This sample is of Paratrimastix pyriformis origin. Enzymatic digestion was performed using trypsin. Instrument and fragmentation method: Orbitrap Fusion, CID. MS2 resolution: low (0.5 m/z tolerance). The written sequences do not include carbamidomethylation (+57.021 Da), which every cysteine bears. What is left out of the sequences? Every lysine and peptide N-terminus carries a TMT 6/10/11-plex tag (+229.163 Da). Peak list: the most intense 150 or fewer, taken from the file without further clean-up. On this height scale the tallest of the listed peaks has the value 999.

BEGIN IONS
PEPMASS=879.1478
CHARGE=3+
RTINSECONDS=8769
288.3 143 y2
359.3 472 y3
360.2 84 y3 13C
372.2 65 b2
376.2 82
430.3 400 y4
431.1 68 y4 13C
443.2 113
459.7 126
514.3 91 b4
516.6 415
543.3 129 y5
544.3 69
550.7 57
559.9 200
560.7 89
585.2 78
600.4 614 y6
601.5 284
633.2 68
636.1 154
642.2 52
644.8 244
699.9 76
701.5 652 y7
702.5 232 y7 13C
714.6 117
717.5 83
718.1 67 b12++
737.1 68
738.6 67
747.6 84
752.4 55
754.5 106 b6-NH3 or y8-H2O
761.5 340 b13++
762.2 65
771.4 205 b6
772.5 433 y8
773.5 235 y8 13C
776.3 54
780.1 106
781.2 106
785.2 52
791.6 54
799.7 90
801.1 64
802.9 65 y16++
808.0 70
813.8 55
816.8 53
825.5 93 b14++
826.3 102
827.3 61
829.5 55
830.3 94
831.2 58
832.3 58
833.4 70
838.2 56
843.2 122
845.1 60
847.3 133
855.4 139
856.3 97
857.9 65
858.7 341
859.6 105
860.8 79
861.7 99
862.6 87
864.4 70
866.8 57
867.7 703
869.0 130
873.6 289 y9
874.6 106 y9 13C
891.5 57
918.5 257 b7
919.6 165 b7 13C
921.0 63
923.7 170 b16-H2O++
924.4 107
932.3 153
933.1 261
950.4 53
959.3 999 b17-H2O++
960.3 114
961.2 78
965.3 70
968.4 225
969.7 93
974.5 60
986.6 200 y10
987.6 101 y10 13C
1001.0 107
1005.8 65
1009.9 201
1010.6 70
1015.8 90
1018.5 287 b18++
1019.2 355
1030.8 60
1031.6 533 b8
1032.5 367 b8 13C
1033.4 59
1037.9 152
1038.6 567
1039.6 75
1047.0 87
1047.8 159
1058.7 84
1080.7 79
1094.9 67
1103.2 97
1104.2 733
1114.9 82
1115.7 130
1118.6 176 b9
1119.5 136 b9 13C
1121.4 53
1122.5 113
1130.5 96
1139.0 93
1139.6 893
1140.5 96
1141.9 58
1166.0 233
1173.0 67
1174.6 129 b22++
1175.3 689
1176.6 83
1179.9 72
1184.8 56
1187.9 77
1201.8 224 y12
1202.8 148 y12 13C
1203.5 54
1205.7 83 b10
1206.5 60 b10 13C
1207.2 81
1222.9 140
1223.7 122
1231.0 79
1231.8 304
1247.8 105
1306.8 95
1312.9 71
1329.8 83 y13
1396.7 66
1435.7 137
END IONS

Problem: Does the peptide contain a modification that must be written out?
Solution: Nope.

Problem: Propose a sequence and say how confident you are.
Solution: AAAAQEFISSTQSQLTATGLAALR
Assignment confidence: 0.99
Other candidates: n/a

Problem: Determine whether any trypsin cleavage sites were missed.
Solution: None were missed.

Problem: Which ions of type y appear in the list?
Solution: y2, y3, y4, y5, y6, y7, y8, y9, y10, y12, y13 and y16.